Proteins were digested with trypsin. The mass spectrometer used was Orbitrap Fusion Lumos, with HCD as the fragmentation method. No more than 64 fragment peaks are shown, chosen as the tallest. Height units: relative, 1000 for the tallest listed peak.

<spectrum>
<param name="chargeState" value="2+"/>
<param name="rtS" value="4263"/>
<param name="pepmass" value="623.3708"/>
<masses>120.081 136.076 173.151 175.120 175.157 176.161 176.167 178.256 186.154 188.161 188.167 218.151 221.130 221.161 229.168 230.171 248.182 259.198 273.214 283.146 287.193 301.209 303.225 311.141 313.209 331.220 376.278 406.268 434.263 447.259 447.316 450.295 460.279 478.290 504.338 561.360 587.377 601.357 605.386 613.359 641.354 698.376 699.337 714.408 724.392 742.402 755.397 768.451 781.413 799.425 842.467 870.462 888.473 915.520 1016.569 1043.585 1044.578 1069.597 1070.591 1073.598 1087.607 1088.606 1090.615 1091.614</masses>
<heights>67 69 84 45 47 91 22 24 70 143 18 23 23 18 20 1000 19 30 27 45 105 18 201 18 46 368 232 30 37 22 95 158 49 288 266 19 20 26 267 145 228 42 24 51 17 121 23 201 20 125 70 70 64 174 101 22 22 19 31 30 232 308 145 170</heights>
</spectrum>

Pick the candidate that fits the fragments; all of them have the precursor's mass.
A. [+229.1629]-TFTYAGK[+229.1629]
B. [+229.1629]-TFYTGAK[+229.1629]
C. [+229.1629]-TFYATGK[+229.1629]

Answer B: [+229.1629]-TFYTGAK[+229.1629].

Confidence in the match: 99%
Matched peaks: 120.081: imm F; 136.076: imm Y; 230.171: tag ion; 283.146: FY-28 internal; 303.225: a1; 311.141: FY internal; 331.220: b1; 376.278: y1; 447.316: y2; 450.295: a2; 460.279: b2-18; 478.290: b2; 504.338: y3; 587.377: y4-18; 605.386: y4; 613.359: a3; 641.354: b3; 714.408: a4; 724.392: b4-18; 742.402: b4; 768.451: y5; 781.413: b5-18; 799.425: b5; 842.467: a6; 870.462: b6; 915.520: y6